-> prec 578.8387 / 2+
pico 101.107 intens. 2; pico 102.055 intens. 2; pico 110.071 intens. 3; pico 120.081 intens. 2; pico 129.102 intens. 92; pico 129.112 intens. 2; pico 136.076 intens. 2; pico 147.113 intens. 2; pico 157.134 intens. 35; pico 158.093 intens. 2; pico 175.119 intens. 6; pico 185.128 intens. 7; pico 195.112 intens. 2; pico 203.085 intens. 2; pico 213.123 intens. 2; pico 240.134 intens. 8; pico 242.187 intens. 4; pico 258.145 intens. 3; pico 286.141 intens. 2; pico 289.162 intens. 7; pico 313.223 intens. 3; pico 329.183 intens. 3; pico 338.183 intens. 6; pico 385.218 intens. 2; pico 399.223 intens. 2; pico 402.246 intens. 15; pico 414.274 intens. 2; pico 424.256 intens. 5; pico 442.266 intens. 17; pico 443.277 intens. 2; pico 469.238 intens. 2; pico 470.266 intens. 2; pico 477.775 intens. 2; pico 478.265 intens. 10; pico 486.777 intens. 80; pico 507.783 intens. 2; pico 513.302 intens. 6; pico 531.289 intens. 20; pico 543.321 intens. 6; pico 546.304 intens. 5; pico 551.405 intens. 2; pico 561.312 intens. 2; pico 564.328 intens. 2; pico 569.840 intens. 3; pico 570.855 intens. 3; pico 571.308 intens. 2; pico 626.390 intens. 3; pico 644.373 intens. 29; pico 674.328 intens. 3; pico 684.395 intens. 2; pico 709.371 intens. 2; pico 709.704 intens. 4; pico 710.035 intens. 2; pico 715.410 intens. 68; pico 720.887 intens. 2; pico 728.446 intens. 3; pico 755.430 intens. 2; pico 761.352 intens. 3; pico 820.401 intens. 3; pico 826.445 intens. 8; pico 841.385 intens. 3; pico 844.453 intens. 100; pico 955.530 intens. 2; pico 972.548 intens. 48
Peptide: AIKEALELGGR (confidence 99%)
Modifications: none
Explained intensity: 75%
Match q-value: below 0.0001
Neutral mass: 1155.663 Da
Fragment assignments: 101.107 is imm(K), 102.055 is imm(E), 157.134 is a2, 158.093 is y1-NH3, 175.119 is y1, 185.128 is b2, 240.134 is internal-KE-H2O, 242.187 is internal-IK, 258.145 is internal-KE, 289.162 is y3, 313.223 is b3, 329.183 is internal-KEA, 385.218 is y4-NH3, 402.246 is y4, 414.274 is a4, 424.256 is b4-H2O, 442.266 is b4, 477.775 is y9-H2O++, 478.265 is y9-NH3++, 486.777 is y9++, 513.302 is b5, 531.289 is y5, 543.321 is y10++, 626.390 is b6, 644.373 is y6, 715.410 is y7, 755.430 is b7, 826.445 is y8-H2O, 844.453 is y8, 955.530 is y9-NH3, 972.548 is y9

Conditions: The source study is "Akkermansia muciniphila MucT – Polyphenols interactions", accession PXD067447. The sample analysed here came from Akkermansia muciniphila ATCC BAA-835. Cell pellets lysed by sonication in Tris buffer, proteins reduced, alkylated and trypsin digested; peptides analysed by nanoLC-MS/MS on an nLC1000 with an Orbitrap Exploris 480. Recorded for this sample: strain: MucT (ATCC BAA-835); material: cells; medium: basal medium; treatment: vehicle control; time: 21 h. Digestion was done with trypsin. The measurements used Orbitrap Exploris 480 as the mass spectrometer and HCD for fragmentation.